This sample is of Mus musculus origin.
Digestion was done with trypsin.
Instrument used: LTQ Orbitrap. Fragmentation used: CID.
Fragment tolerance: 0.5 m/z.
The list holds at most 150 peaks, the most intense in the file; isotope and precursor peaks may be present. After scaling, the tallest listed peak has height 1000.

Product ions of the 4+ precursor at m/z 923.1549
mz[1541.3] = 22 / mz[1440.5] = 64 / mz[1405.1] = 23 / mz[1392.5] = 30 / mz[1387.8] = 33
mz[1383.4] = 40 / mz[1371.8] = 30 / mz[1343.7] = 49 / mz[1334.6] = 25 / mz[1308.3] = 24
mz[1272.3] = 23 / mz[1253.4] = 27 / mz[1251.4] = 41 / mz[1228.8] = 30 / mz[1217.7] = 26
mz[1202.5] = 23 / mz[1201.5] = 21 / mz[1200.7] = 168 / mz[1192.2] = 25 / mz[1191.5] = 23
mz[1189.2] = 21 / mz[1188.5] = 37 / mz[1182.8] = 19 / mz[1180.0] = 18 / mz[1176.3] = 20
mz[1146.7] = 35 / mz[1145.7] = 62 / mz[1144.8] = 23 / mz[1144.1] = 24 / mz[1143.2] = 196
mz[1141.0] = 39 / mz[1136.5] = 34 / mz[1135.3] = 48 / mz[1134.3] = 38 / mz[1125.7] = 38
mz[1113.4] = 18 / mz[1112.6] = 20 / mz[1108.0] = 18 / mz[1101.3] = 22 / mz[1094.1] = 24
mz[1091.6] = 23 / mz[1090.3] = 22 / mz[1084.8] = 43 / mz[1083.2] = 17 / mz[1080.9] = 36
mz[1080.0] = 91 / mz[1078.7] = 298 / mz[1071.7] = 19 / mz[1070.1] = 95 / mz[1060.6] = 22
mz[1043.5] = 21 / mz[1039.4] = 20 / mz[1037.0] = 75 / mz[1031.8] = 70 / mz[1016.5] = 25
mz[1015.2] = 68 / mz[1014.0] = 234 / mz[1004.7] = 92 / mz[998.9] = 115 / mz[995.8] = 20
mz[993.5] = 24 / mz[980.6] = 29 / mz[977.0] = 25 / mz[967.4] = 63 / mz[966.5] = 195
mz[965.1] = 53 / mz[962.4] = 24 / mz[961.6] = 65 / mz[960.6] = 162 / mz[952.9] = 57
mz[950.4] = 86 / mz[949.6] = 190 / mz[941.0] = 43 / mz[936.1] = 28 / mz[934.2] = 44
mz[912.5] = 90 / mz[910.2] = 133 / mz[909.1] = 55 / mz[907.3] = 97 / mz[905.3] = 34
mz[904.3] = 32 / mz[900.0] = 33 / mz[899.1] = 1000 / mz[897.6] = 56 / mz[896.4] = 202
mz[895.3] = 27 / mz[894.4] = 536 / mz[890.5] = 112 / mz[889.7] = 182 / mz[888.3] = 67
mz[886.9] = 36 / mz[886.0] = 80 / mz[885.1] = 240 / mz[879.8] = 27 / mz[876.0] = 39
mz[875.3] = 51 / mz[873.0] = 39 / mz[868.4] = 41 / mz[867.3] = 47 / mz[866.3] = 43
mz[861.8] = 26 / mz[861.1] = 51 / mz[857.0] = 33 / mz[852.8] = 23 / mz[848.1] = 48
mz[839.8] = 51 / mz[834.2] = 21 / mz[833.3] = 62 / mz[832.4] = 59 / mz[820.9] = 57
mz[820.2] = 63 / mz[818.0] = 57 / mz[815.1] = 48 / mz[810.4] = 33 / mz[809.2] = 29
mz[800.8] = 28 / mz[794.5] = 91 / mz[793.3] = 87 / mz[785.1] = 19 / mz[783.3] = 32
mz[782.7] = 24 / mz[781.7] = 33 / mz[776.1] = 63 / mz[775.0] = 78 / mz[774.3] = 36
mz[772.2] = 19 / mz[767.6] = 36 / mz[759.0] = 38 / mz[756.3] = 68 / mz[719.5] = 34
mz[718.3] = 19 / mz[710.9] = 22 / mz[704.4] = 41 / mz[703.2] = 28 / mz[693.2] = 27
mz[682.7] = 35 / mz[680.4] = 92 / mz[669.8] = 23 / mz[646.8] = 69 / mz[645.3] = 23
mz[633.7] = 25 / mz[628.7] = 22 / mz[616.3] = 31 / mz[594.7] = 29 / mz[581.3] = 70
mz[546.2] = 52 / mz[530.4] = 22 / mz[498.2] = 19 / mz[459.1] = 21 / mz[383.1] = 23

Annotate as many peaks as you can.
899.1 -> parent-H3PO4++++, 1078.7 -> y19++, 885.1 -> y16++, 1014.0 -> y18++, 1143.2 -> y20++, 966.5 -> y25+++, 949.6 -> y17++, 1200.7 -> y21++, 907.3 -> b8, 680.4 -> b6, 912.5 -> b16-H3PO4++, 793.3 -> b7, 977.0 -> b17-H3PO4++

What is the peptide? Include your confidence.
NHTPMVINS(+79.97)DTDEEEEEEEEEVSAALTLAHLK
ID confidence: probable, 85%
Alternative assignments: NHTPMVINSDT(+79.97)DEEEEEEEEEVSAALTLAHLK, unlikely, 5%; NHT(+79.97)PMVINSDTDEEEEEEEEEVSAALTLAHLK, unlikely, 5%
The fragments leave the site open.

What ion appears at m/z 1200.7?
m/z 1200.7 is y21++: the last 21 residues (DEEEEEEEEEVSAALTLAHLK), charge 2+.

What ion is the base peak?
m/z 899.1: parent-H3PO4++++, the whole peptide after loss of phosphoric acid.